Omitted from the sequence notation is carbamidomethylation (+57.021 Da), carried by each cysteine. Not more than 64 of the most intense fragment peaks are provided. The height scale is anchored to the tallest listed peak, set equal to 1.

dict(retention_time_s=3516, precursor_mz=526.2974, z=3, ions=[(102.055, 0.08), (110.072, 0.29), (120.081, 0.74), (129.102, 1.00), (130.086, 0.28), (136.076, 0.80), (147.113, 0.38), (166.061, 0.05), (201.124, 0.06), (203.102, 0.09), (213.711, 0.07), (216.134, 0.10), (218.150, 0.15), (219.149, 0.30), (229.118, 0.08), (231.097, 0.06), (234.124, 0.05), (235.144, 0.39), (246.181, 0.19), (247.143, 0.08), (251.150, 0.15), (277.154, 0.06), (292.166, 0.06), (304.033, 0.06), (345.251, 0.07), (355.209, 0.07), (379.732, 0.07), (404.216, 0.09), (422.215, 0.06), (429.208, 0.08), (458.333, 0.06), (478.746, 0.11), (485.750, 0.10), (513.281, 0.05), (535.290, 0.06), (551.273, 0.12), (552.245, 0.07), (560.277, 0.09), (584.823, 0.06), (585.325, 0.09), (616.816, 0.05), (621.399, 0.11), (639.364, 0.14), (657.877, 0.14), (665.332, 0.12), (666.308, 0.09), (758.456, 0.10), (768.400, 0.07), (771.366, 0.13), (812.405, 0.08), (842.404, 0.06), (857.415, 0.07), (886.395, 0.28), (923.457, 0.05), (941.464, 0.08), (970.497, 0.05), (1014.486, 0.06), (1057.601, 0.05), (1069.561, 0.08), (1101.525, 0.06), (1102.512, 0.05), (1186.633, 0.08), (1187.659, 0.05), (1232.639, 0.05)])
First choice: VYKEEGIHYLVVK
Assignment confidence: firm
Modified residues: none | Calculated mass: 1575.8661 Da | Mass error: +2.7 ppm | From protein: anthranilate synthase (trpE_2, A0AAI8MLN8) | Position in protein: 60-72 | Order not fixed by the main ion series: V1-Y2, E5-I7
Marked peaks:
147.113: y1+
246.181: y2+
345.251: y3+
458.333: y4+
621.399: y5+
758.456: y6+
379.732: y6++
1057.601: y9+
1186.633: y10+
657.877: y11++
478.746: b8++
560.277: b9++
1232.639: b10+
616.816: b10++
129.102: y1-H2O+
130.086: y1-NH3+
584.823: y10-H2O++
1101.525: b9-H2O+
1102.512: b9-NH3+
551.273: b9-H2O++
235.144: a2+
251.150: int IH
277.154: int YL
292.166: int YK
513.281: int HYLV
102.055: immonium E
110.072: immonium H
136.076: immonium Y

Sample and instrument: Sample organism: Helicobacter cinaedi CCUG 18818 = ATCC BAA-847. Experimental condition: strain: ATCC BAA-847. Protease used: trypsin. The experiment used Q Exactive HF as its mass spectrometer.